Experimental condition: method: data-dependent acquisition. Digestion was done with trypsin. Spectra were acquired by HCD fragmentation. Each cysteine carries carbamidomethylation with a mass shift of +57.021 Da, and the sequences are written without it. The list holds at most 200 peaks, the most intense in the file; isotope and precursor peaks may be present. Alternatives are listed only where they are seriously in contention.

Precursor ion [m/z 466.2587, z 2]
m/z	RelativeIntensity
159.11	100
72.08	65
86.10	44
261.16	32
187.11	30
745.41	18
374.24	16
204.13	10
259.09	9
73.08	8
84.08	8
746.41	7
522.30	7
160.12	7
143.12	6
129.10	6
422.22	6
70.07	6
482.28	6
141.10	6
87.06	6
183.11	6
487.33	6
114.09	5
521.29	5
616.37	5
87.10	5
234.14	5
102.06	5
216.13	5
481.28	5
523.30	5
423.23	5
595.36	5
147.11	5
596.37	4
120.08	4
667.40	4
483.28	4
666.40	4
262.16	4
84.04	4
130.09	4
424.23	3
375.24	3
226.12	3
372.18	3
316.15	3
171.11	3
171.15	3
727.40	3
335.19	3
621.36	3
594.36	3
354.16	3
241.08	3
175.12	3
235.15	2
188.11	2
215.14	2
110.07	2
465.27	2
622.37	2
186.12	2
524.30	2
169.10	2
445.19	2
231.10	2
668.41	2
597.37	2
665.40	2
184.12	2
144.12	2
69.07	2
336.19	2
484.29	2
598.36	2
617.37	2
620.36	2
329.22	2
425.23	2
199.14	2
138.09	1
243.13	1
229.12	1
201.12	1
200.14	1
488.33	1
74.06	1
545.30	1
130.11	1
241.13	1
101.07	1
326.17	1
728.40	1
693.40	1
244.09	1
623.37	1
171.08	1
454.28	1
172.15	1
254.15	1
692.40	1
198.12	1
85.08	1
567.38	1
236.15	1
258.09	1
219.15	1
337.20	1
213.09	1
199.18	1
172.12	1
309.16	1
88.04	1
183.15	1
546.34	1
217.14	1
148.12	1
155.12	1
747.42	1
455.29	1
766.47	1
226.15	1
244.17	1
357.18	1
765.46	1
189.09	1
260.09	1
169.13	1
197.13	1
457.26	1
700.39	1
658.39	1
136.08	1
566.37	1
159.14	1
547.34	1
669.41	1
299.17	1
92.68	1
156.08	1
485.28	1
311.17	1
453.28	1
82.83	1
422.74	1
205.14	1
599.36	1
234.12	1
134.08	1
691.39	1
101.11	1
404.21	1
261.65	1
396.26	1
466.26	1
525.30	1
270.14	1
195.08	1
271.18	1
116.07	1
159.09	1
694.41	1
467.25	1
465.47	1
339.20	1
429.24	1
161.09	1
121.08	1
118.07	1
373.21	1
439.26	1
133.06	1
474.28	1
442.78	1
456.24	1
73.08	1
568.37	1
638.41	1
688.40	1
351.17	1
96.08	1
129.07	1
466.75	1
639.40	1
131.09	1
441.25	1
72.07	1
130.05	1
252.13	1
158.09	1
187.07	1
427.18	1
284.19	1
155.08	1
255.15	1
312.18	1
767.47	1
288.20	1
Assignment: unknown